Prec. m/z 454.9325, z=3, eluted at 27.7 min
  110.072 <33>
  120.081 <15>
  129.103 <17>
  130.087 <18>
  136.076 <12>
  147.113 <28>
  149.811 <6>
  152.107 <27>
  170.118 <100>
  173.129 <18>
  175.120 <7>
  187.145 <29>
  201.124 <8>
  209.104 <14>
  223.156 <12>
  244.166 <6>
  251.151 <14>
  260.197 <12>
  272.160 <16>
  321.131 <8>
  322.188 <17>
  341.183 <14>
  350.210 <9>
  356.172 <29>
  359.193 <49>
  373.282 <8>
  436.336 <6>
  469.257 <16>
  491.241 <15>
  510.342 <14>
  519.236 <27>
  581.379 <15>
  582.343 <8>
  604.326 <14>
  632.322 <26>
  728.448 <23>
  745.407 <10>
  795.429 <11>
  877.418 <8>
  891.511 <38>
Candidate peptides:
#1 ISGK[hydroxyisobutyryl]YFAHIIK | 0.90
Formula: C66H103N15O16
Calculated monoisotopic mass: 1361.7707 Da
Matched intensity: 58%
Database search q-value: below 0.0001
From protein: AMP deaminase 2 (Ampd2, Q9DBT5)
Protein positions: 459-469
Taxon: Mus musculus
Measured neutral mass: 1361.776 Da
Explained peaks: H immonium = 110.072 | F immonium = 120.081 | y1-H2O = 129.103 | y1-NH3 = 130.087 | Y immonium = 136.076 | y1 = 147.113 | a2 = 173.129 | y3^2 = 187.145 | b2 = 201.124 | y2 = 260.197 | internal AHI = 322.188 | internal SGK[hydroxyisobutyryl]-H2O = 341.183 | internal FAH = 356.172 | internal SGK[hydroxyisobutyryl] = 359.193 | y3 = 373.282 | internal FAHI = 469.257 | y4 = 510.342 | internal YFAH = 519.236 | y5 = 581.379 | y6 = 728.448 | y7 = 891.511

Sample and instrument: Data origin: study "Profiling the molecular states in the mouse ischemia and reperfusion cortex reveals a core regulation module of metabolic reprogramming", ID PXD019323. Derived from Mus musculus. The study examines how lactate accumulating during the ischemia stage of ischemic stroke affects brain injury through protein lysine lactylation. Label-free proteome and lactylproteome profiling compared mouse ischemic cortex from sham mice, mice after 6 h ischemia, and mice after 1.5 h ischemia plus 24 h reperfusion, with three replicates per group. Proteins were subjected to digestion with trypsin. Acquisition: HCD on Q Exactive Plus.